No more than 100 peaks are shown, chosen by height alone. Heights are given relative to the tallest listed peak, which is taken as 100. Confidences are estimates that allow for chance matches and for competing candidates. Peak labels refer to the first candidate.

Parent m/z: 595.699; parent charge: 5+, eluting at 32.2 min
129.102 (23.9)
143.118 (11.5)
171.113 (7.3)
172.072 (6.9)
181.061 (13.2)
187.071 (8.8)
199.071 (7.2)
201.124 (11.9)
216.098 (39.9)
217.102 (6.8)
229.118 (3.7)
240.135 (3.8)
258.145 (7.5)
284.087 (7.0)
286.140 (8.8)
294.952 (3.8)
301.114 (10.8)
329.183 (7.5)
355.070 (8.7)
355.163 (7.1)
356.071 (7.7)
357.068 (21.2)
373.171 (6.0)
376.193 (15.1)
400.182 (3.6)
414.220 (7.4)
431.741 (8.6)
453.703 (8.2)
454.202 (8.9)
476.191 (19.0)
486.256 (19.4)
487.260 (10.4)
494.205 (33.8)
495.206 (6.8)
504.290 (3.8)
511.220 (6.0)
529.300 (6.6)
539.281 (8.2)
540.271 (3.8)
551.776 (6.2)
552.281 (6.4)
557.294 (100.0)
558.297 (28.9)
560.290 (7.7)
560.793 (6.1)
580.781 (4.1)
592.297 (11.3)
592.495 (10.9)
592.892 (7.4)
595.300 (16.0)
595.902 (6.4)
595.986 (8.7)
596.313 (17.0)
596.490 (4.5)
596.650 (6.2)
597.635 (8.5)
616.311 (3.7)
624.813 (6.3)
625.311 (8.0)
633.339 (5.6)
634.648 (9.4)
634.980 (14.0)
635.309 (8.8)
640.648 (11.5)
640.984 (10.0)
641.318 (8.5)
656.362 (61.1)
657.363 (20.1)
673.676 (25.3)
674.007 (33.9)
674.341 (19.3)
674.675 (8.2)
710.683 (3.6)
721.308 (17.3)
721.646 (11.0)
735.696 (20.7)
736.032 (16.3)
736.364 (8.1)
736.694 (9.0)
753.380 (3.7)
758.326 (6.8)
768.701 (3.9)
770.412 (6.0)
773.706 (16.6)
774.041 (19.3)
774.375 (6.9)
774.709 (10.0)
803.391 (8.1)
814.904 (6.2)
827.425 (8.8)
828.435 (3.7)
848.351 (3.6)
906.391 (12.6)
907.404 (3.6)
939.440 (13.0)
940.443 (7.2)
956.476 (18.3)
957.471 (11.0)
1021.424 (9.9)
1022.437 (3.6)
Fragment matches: 376.193 (y4) | 504.290 (y5) | 633.339 (y6) | 431.741 (y8++) | 560.290 (y10++) | 624.813 (y11++) | 803.391 (y14++) | 597.635 (y16+++) | 640.648 (y17+++) | 673.676 (y18+++) | 735.696 (y20+++) | 773.706 (y21+++) | 258.145 (b2) | 373.171 (b3) | 486.256 (b4) | 557.294 (b5) | 656.362 (b6) | 770.412 (b7) | 827.425 (b8) | 414.220 (b8++) | 956.476 (b9) | 616.311 (y6-NH3) | 551.776 (y10-NH3++) | 240.135 (b2-H2O) | 355.163 (b3-H2O) | 539.281 (b5-H2O) | 540.271 (b5-NH3) | 753.380 (b7-NH3) | 939.440 (b9-NH3) | 529.300 (a5) | 592.297 (precursor-NH3^5) | 143.118 (int(AV-CO)) | 171.113 (int(AV)) | 172.072 (int(NG)) | 187.071 (int(GE)) | 201.124 (int(DI-CO)) | 229.118 (int(DI)) | 286.140 (int(GEV)) | 301.114 (int(NGE)) | 400.182 (int(VNGE)) | 487.260 (b4 isotope) | 552.281 (y10-NH3++ isotope) | 558.297 (b5 isotope) | 560.793 (y10++ isotope) | 592.495 (precursor-NH3^5 isotope) | 625.311 (y11++ isotope) | 640.984 (y17+++ isotope) | 641.318 (y17+++ 2nd isotope) | 657.363 (b6 isotope) | 674.007 (y18+++ isotope) | 674.341 (y18+++ 2nd isotope) | 674.675 (y18+++ 3rd isotope) | 736.032 (y20+++ isotope) | 736.364 (y20+++ 2nd isotope) | 736.694 (y20+++ 3rd isotope) | 774.041 (y21+++ isotope) | 774.375 (y21+++ 2nd isotope) | 774.709 (y21+++ 3rd isotope) | 828.435 (b8 isotope) | 940.443 (b9-NH3 isotope) | 957.471 (b9 isotope)
Potential peptides:
  KEDIAVNGEVEGKEEVEQETKEKGSGR | confident
PTMs: none; Molecular formula: C122H204N36O50; Calculated mass: 2973.4527 Da; Intensity explained: 65%

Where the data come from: In terms of species, the sample is from Homo sapiens. Proteolytic enzyme: trypsin. MS/MS fragmentation: HCD.